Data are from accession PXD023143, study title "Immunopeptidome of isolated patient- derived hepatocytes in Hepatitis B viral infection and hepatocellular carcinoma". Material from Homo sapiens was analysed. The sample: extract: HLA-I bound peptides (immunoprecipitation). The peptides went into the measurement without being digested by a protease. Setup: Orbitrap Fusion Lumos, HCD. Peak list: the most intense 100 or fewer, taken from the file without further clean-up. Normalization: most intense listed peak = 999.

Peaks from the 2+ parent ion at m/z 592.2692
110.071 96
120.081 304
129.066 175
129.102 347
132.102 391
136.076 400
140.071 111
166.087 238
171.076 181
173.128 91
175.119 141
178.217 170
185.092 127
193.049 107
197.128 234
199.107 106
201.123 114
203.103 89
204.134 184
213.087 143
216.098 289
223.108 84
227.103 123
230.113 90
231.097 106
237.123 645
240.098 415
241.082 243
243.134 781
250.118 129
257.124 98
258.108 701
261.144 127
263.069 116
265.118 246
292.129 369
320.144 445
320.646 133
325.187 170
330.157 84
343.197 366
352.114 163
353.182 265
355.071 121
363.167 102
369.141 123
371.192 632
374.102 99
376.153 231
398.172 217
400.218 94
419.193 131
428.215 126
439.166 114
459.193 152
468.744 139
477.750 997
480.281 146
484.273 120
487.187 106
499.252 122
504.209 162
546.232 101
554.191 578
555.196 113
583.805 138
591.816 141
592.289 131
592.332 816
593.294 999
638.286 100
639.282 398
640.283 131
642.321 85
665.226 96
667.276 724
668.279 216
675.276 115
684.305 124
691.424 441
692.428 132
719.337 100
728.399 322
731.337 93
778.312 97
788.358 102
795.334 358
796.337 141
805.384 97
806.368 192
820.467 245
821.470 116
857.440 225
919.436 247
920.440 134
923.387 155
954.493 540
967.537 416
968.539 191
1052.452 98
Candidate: YQM[Oxidation]DIQQEL
Assignment confidence: very high, 99%
Modified residues: oxidation on M3
Chemical formula: C50H78N12O19S
Calculated mass: 1182.5227 Da
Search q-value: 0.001
Protein: Apolipoprotein B-100 (APOB, P04114)
Precursor neutral mass: 1182.524 Da
Identified fragments: 132.102 y1 | 136.076 Imm-Y | 243.134 y2-H2O | 261.144 y2 | 292.129 b2 | 371.192 y3-H2O | 376.153 internal M[Oxidation]DI | 439.166 b3 | 499.252 y4-H2O | 504.209 internal QM[Oxidation]DI | 554.191 b4 | 555.196 b4 M+1 | 639.282 a5 | 640.283 a5 M+1 | 667.276 b5 | 668.279 b5 M+1 | 731.337 b6-CH4SO | 778.312 b6-NH3 | 795.334 b6 | 796.337 b6 M+1 | 923.387 b7